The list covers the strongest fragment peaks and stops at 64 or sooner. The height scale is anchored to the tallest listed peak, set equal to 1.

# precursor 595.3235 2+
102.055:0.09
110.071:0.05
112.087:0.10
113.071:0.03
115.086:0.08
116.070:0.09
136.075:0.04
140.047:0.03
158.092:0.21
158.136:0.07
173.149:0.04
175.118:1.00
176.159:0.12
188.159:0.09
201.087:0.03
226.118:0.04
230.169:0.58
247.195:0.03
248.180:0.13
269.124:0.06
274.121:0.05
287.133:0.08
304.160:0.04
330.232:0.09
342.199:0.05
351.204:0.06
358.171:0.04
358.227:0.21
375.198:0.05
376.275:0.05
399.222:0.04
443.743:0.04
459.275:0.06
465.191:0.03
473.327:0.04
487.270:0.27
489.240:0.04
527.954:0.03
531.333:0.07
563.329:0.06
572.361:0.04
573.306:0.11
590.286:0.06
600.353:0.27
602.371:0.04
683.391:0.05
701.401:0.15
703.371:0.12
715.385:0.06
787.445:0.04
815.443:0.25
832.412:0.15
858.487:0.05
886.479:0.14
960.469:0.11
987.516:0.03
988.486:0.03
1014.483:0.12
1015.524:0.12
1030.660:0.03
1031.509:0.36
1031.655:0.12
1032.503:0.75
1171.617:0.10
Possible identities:
1. [TMT6plex]-QELTNAER, probability 99%
Modifications: a TMT 6/10/11-plex tag on the N-terminus
Molecular formula: C46[13C]4H85N14[15N]O18
Theoretical neutral mass: 1188.6302 Da
Share of listed intensity explained: 57%
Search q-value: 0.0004
Taxon: Nematostella vectensis
Precursor neutral mass: 1188.632 Da
Labelled peaks:
  102.055 imm. E
  112.087 imm. R-NH3
  158.092 y1-NH3
  175.118 y1
  201.087 internal AE
  230.169 whole tag
  287.133 y2-NH3
  304.160 y2
  330.232 a1
  358.171 y3-NH3
  358.227 b1
  375.198 y3
  459.275 a2
  487.270 b2
  489.240 y4
  572.361 a3
  590.286 y5
  600.353 b3
  683.391 b4-H2O
  701.401 b4
  703.371 y6
  787.445 a5
  815.443 b5
  832.412 y7
  858.487 a6
  886.479 b6
  1015.524 b7

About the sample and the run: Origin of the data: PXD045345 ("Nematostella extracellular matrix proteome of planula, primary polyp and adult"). Organism(s): Nematostella vectensis. Sample conditions: material: decellularized mesoglea (extracellular matrix). Proteins were proteolysed with trypsin. Measured on Q Exactive.